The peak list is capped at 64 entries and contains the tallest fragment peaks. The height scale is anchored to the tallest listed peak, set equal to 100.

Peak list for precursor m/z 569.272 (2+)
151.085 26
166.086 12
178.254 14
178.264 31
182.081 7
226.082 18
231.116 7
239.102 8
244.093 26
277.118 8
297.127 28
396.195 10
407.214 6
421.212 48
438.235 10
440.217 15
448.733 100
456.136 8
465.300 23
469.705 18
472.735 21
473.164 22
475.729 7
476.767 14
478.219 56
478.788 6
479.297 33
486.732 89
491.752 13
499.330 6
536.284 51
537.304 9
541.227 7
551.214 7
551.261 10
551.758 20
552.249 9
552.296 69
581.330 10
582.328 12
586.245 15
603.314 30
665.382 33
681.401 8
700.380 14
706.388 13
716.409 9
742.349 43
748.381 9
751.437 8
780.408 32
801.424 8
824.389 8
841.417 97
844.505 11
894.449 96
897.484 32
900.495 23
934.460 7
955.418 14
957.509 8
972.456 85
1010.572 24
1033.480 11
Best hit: NENDIRVMF - very high
Explained intensity: 52% | Backbone bonds with an ion: 7 of 8 | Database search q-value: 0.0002 | Source protein: CUGBP Elav-like family member 2 (CELF2, O95319) | Precursor neutral mass: 1136.529 Da
Assignments:
- 166.086: y_1+
- 226.082: b_2-H2O+
- 231.116: VM internal
- 244.093: b_2+
- 297.127: y_2+
- 396.195: y_3+
- 421.212: b_7++
- 456.136: b_4-NH3+
- 473.164: b_4+
- 478.219: b_8-NH3++
- 486.732: b_8++
- 552.296: y_4+
- 586.245: b_5+
- 665.382: y_5+
- 742.349: b_6+
- 780.408: y_6+
- 824.389: b_7-NH3+
- 841.417: b_7+
- 894.449: y_7+
- 972.456: b_8+

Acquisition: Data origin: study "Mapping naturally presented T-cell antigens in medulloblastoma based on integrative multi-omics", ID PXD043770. Taxonomy: Homo sapiens. Tissue lysed in CHAPS buffer; HLA-I (W6/32) and HLA-II (Tü39/L243) immunoaffinity purification, TFA elution, ultrafiltration; some ZipTip C18 desalted, others direct injection; label-free DDA on Orbitrap Fusion Lumos. Enzyme field: none; sample not digested. Setup: Orbitrap Fusion Lumos, CID.